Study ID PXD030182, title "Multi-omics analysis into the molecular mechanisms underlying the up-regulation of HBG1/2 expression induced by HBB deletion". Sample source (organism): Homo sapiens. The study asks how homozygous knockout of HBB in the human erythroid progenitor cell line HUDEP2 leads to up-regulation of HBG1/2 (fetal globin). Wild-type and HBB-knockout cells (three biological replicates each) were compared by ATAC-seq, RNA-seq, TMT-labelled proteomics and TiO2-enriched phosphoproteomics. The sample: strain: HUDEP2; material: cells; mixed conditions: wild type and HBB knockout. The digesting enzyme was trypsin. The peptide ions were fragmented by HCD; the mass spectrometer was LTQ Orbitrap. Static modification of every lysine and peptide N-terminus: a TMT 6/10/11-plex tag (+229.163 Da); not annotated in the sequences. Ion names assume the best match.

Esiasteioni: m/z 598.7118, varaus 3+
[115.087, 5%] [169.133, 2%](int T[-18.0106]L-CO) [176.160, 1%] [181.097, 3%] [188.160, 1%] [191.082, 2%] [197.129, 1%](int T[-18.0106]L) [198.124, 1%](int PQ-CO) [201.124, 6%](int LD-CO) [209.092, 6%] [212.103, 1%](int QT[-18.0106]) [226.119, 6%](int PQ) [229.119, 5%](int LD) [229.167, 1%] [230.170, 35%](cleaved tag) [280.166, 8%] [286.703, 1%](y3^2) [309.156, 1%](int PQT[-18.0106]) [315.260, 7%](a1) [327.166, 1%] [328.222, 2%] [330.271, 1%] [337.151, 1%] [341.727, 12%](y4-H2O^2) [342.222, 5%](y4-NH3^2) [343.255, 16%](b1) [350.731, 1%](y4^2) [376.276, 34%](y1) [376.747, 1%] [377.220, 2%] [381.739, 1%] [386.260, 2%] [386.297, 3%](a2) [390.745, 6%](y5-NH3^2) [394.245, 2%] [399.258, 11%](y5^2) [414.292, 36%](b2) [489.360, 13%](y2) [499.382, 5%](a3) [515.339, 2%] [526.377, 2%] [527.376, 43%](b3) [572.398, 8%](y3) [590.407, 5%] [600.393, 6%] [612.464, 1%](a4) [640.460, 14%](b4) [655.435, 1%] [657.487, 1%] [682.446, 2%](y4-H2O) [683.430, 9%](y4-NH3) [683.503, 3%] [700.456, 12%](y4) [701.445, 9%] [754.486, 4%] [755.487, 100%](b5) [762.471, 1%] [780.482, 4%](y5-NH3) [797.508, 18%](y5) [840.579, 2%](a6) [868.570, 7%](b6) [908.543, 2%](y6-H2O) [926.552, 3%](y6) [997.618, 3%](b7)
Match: IAILDIEPQT[-18.0106]LK [85%]
Explained intensity: 85%
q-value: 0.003
From protein: 55 kDa erythrocyte membrane protein (MPP1, Q00013)
Observed mass: 1793.114 Da